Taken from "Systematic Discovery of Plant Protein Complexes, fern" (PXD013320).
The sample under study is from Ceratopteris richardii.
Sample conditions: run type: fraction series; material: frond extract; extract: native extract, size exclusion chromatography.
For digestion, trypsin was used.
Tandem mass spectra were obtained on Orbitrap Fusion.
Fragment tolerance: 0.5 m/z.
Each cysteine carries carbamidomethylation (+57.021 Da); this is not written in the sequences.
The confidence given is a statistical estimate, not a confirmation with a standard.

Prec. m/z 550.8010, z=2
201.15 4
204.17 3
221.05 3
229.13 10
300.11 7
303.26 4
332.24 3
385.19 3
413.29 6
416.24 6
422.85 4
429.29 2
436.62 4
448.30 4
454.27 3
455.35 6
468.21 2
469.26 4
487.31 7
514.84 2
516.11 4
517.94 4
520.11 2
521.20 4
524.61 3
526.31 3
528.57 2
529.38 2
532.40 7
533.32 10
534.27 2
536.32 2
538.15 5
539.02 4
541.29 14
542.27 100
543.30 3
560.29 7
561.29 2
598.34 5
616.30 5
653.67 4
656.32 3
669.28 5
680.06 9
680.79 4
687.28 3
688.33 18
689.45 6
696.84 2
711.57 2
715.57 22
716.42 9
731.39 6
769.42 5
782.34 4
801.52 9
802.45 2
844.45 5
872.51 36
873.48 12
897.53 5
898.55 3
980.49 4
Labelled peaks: 872.51 [y8] | 688.33 [y6] | 541.29 [b5] | 873.48 [y8 M+1] | 229.13 [b2] | 801.52 [y7] | 560.29 [y5] | 300.11 [b3] | 413.29 [b4] | 689.45 [y6 M+1] | 897.53 [b8] | 769.42 [b7] | 201.15 [a2] | 898.55 [b8 M+1] | 332.24 [y3] | 204.17 [y2] | 656.32 [b6] | 561.29 [y5 M+1] | 802.45 [y7 M+1]
Proposed peptide: VEALQDIQGK
Reliability: 0.99
Other contenders: -
Chemical formula: C47H81N13O17; Calculated mass: 1099.5873 Da; Mass error: +0.1 ppm; Intensity explained: 34%; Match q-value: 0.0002; From protein: Uncharacterized protein (KP509_23G058600, A0A8T2S2X2); Observed mass: 1099.587 Da